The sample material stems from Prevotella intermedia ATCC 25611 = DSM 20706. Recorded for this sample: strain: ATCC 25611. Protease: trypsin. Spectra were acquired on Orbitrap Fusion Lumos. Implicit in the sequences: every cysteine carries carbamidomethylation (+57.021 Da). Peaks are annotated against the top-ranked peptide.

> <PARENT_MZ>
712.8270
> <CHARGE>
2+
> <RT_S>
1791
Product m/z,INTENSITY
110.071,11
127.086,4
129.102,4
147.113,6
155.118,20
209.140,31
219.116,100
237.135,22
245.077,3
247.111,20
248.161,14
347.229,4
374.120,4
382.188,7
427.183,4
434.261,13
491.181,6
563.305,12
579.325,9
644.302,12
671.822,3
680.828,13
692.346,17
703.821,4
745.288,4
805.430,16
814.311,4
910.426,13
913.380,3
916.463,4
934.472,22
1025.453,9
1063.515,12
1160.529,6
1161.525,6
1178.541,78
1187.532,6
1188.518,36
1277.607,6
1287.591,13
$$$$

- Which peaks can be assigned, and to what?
  129.10 (y1-H2O) | 147.11 (y1) | 219.12 (a2) | 245.08 (internal-N[+0.9840]E) | 247.11 (b2) | 248.16 (y2) | 347.23 (y3) | 374.12 (internal-N[+0.9840]EE) | 427.18 (b4-CH4SO) | 434.26 (y4) | 491.18 (b4) | 563.31 (y5) | 680.83 (p-CH4SO(2+)) | 692.35 (y6) | 703.82 (p-H2O(2+)) | 805.43 (y7) | 916.46 (y8-H2O) | 934.47 (y8) | 1063.52 (y9) | 1160.53 (y10-H2O) | 1161.53 (y10-NH3) | 1178.54 (y10) | 1277.61 (y11)

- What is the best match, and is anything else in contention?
  M[+15.9949]VN[+0.9840]EELEESVTK
Match confidence: 0.99
Other candidates: none

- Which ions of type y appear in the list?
  y1, y2, y3, y4, y5, y6, y7, y8, y9, y10 and y11.

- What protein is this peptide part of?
  Copper resistance protein NlpE (CTI18_00645, A0A2G8I944), residues 130 to 141 (other genes whose proteins hold it: 5).

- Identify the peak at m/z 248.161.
  Peak at m/z 248.161, assigned y2: the last 2 residues (TK), charge 1+.